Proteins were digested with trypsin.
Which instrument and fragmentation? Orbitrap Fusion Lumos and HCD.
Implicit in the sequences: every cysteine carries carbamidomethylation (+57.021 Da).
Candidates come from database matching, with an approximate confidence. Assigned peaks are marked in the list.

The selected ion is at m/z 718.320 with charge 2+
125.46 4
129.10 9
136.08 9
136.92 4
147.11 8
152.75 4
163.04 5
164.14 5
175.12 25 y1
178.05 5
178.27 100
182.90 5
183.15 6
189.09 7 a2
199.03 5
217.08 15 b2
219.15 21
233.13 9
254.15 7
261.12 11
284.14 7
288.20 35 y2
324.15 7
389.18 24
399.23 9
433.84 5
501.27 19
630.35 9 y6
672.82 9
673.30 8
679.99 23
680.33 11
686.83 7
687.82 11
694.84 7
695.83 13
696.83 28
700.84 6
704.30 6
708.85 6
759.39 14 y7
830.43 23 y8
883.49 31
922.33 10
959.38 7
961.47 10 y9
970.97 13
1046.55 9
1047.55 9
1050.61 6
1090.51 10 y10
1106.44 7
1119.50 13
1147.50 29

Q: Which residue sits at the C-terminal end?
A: Arginine (R)

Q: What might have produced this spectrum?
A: SEEEMAEEAAALR [near certain, 99%]

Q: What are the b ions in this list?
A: b2.